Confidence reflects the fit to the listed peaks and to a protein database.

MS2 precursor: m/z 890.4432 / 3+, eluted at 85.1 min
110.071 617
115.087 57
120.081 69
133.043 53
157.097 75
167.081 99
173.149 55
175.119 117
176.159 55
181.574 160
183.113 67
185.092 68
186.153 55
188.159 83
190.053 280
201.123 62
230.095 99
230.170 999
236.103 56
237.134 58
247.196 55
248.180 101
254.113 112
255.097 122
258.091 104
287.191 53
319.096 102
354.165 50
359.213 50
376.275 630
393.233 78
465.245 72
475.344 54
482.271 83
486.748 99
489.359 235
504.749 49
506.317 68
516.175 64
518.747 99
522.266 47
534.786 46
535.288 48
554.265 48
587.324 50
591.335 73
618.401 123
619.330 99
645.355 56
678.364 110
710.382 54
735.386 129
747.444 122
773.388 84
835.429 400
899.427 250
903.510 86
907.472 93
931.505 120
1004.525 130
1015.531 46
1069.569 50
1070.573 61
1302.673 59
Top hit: [+42.0106]-M[+15.9949]EVPRLDHALSSPSSPC[+57.0215]EEIK[+229.1629] [high]
Elemental formula: C110[13C]4H186N29[15N]O39S2 | Calculated mass: 2668.3039 Da | Error: +1.4 ppm | Matched intensity: 60% | Bond coverage: 11 of 20 | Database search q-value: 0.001 | Observed mass: 2668.308 Da | Order taken from the database: V3-D7, L10-S15
Annotated peaks:
imm H 110.071
imm C(cam) 133.043
b1 190.053
intact tag 230.170
b2-CH4SO 255.097
b2 319.096
b3-CH4SO 354.165
y1 376.275
int EVPR 482.271
y2 489.359
int PC[+57.0215]EE 516.175
b8^2 518.747
b9^2 554.265
y3 618.401
int PRLDH 619.330
y4 747.444
y12-NH3^2 773.388
b7-CH4SO 835.429
b7 899.427
y5 907.472
y6 1004.525

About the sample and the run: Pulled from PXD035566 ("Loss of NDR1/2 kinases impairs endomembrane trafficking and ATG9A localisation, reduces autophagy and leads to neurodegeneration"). Organism(s): Mus musculus. Recorded for this sample: strain: C57BL/6J background; material: hippocampus; time: postnatal day 20; extract: total proteome (phospho-enrichment flow-through), high-pH reversed-phase fraction; tmt mix: 5 control and 5 Ndr1/2 double knockout hippocampi; fraction: high-pH fraction 4. The peptides result from digestion with trypsin. Peptides were fragmented with HCD and the spectra were recorded on Orbitrap Eclipse.